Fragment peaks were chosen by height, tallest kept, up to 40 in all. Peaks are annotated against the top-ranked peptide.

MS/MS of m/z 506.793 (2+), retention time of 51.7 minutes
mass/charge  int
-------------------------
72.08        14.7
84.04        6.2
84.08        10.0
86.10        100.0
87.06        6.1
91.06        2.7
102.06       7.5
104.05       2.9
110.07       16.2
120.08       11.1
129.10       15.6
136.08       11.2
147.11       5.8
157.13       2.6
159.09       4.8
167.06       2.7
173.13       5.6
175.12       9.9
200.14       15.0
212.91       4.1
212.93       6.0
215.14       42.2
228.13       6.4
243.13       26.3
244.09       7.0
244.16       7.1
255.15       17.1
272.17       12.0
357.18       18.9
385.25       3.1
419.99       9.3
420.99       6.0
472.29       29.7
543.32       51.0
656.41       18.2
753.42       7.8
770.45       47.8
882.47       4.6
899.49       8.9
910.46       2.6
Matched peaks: imm E-H2O at 84.04; imm L/I at 86.10; imm N at 87.06; imm E at 102.06; y_1 at 175.12; a_2 at 215.14; y_4-NH3^2 at 228.13; b_2 at 243.13; int EN at 244.09; y_2-NH3 at 255.15; y_2 at 272.17; b_3 at 357.18; y_3 at 385.25; y_4 at 472.29; y_5 at 543.32; y_6 at 656.41; y_7-NH3 at 753.42; y_7 at 770.45; y_8-NH3 at 882.47; y_8 at 899.49
Peptide call: LENLASLPR
Probability: 0.99
Mods: none | Elemental formula: C44H77N13O14 | Monoisotopic mass: 1011.5713 Da | Matched intensity: 73% | Source protein: alpha-L-fucosidase (DPMN_150076, A0A9D4J5Y6) | Protein's organism: Dreissena polymorpha | Neutral mass: 1011.571 Da

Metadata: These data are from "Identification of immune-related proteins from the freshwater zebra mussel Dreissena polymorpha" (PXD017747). Material from Dreissena polymorpha was analysed. Protein cleavage by trypsin. MS used: Q Exactive HF.